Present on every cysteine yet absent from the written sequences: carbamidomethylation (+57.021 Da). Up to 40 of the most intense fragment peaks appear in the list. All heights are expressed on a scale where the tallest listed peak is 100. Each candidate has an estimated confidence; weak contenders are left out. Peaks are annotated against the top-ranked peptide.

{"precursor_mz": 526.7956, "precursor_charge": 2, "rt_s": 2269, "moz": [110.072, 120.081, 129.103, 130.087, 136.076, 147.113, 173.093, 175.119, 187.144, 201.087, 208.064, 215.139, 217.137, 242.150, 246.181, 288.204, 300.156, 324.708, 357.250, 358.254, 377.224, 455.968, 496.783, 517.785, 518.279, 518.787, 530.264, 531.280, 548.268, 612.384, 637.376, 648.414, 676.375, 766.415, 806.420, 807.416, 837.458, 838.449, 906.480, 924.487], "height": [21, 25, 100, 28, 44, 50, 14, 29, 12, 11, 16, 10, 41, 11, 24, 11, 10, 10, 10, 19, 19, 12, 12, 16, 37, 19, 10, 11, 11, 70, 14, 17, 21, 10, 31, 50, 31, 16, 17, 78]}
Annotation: y1 at 147.113 | y2 at 246.181 | y3 at 377.224 | y5 at 637.376 | y6 at 766.415 | y7 at 837.458 | y8 at 924.487 | b6 at 676.375 | b7 at 807.416 | b8 at 906.480 | y1-H2O at 129.103 | y1-NH3 at 130.087 | precursor-H2O++ at 517.785 | precursor-NH3++ at 518.279 | int(AE-CO) at 173.093 | int(AE) at 201.087 | immonium F at 120.081
Top candidate: KSAEFLMVK
Match confidence: almost certain
Could also be: none found
PTMs: none; Formula: C48H81N11O13S; Calculated mass: 1051.5736 Da; Precursor mass error: +2.9 ppm; Protein: Orofacial cleft 1 candidate gene 1 protein (OFCC1, Q8IZS5); Residues: 20-28; Organism: Homo sapiens; Order not fixed by the main ion series: F5-L6

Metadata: Sample from Homo sapiens. Fragmentation used: HCD.